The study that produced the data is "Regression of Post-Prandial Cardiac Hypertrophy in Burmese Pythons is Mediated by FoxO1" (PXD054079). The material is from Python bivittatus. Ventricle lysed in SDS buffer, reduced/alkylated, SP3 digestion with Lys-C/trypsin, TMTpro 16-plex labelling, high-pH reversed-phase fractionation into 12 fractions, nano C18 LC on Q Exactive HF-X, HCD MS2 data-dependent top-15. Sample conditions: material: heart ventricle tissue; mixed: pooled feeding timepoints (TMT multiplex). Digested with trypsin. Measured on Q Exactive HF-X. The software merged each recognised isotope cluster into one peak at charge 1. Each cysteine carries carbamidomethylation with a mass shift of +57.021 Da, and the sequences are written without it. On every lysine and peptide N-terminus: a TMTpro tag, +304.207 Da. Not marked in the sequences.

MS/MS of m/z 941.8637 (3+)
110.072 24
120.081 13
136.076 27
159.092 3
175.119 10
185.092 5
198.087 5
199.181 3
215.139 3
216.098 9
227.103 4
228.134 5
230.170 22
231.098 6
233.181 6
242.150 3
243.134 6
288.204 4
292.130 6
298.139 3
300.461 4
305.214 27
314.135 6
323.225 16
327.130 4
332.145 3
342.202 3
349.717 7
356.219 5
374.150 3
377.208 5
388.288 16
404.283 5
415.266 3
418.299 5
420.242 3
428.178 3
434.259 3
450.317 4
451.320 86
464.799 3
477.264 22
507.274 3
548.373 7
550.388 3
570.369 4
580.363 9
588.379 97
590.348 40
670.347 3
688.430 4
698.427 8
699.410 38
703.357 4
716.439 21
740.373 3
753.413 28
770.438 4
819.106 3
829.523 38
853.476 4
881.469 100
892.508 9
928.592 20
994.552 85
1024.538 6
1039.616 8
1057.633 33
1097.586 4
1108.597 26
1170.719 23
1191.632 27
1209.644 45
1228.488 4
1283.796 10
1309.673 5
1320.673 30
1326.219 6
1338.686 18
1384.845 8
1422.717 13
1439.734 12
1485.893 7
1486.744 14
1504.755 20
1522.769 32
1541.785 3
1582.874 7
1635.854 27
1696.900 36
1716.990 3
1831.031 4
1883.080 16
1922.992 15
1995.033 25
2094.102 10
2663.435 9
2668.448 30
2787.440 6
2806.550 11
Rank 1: GDIYQINTETTLLEVLQHK
Reliability: 99%
Could also be: n/a
Modified residues: only the fixed ones; Calculated mass: 2822.5675 Da; Precursor mass error: +0.6 ppm; Backbone bonds with an ion: 17 of 18; Protein match: Tetratricopeptide repeat protein 4 (TTC4, A0A9F2NAR7); Protein's organism: Python bivittatus; Order not fixed by the main ion series: G1-D2
Identified fragments:
- y1, 451.320
- y2, 588.379
- y3, 716.439
- y4, 829.523
- y4++, 415.266
- y5, 928.592
- y5++, 464.799
- y6, 1057.633
- y7, 1170.719
- y8, 1283.796
- y9, 1384.845
- y10, 1485.893
- b2, 477.264
- b3, 590.348
- b4, 753.413
- b5, 881.469
- b6, 994.552
- b7, 1108.597
- b8, 1209.644
- b9, 1338.686
- b10, 1439.734
- y2-H2O, 570.369
- y3-H2O, 698.427
- y3-NH3, 699.410
- y6-H2O, 1039.616
- b8-H2O, 1191.632
- b9-H2O, 1320.673
- b10-NH3, 1422.717
- b11-H2O, 1522.769
- b12-H2O, 1635.854
- a5, 853.476
- int NT-H2O, 198.087
- int TL, 215.139
- int NT, 216.098
- int IN, 228.134
- int TE, 231.098
- int QI, 242.150
- int LE, 243.134
- int YQ, 292.130
- int TET-H2O, 314.135
- int TET, 332.145
- int LEV, 342.202
- int LLE, 356.219
- imm. H, 110.072
- imm. Y, 136.076
- intact tag, 305.214